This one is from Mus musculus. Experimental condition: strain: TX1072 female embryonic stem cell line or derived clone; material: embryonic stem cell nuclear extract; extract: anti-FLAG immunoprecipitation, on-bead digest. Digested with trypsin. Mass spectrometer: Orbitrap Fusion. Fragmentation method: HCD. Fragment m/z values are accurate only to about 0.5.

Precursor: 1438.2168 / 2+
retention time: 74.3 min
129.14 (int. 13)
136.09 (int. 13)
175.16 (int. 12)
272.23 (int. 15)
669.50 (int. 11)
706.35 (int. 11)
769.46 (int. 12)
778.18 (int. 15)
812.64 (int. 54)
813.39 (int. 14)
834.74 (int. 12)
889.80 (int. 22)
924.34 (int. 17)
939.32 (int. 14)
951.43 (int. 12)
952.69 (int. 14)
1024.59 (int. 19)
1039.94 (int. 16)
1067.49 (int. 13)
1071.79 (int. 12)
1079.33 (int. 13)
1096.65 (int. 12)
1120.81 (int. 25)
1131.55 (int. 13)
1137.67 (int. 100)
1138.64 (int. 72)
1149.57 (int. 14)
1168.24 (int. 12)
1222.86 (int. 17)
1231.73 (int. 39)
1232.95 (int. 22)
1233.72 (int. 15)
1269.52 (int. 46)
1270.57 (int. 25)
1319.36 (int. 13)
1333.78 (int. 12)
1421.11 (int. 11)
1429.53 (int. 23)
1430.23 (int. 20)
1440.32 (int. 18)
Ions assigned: 175.16 [y1 +R]; 1024.59 [y10]; 1137.67 [y11 +L]; 1067.49 [b9]; 1269.52 [b11 +SD]; 812.64 [b15^2]; 1096.65 [y22-18^2]; 778.18 [b6-17]; 129.14 [a1]; 1429.53 [prec-18^2]; 1138.64 [y11+i]; 1270.57 [b11+i]
ID: RSQFFEQGSSDSVAPDLPVPTLSAPSR [fairly confident]
Mods: none
Molecular formula: C125H195N35O43
Calculated mass: 2874.4148 Da
Precursor mass error: +1.5 ppm
Intensity explained: 48%
Bond coverage: 6 of 26
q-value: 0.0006
Protein: LIM domain only 7 (Lmo7, E9PYF4)
Protein positions: 1190-1216
Precursor neutral mass: 2874.419 Da